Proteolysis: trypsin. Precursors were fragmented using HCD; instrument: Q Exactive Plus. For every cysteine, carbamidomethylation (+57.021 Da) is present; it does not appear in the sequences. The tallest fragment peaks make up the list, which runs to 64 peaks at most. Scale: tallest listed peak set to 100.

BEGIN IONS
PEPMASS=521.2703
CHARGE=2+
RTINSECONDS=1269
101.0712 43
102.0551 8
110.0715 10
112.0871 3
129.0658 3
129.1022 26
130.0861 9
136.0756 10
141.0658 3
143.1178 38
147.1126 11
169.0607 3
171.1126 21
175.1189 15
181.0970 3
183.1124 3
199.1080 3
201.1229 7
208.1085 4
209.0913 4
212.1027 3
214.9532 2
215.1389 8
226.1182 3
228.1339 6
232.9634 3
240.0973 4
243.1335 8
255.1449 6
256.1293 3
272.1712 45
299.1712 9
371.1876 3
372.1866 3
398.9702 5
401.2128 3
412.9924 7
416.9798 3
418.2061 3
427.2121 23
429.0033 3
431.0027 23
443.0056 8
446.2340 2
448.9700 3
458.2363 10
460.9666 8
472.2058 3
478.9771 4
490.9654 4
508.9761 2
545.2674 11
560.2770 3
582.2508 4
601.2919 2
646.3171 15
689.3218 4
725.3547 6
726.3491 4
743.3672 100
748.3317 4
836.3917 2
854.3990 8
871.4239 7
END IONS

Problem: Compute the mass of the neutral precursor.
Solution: Result 1040.526 Da; calc: (m/z − 1.00728) × 2.

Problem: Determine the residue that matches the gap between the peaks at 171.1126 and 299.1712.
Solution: The gap is 128.0586, which matches glutamine (Q), residue mass 128.0586.

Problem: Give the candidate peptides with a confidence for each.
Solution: AVQPTSGEPR
Estimated confidence: 99%
Other candidates: none in contention

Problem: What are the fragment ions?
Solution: [(101.07, "imm(Q)"), (102.06, "imm(E)"), (112.09, "imm(R-NH3)"), (143.12, "a2"), (171.11, "b2"), (175.12, "y1"), (181.10, "int PT-H2O"), (199.11, "int PT"), (226.12, "int QP"), (228.13, "int VQ"), (255.14, "y2-NH3"), (272.17, "y2"), (299.17, "b3"), (372.19, "y7²⁺"), (401.21, "y3"), (427.21, "y8-H2O²⁺"), (458.24, "y4"), (472.21, "int PTSGE"), (545.27, "y5"), (646.32, "y6"), (725.35, "y7-H2O"), (743.37, "y7"), (854.40, "y8-NH3"), (871.42, "y8")]